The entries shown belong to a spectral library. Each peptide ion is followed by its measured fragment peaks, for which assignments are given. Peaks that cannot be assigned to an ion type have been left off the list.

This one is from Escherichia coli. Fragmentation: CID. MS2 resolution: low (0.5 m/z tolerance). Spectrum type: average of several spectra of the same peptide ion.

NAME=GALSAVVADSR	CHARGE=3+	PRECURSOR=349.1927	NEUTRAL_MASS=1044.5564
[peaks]
• 129.1 → 7 b2
• 224.8 → 34 y4++
• 242.2 → 2 b3
• 262.2 → 8 y2
• 274.2 → 57 y5++
• 299.8 → 38 b7++
• 323.8 → 4 y6++
• 377.2 → 64 y3
• 378.2 → 10 y3 13C
• 400.3 → 11 b5
• 401.4 → 2 b5 13C
• 402.8 → 10 y8++
• 430.2 → 5 y4-H2O
• 448.2 → 100 y4
• 449.2 → 15 y4 13C
• 459.3 → 62 y9++
• 481.2 → 11 b6-H2O
• 499.3 → 72 b6
• 500.1 → 13 b6 13C
• 547.2 → 23 y5
• 548.3 → 5 y5 13C
• 598.3 → 35 b7
• 599.3 → 10 b7 13C
• 717.4 → 2 y7
Reliability: high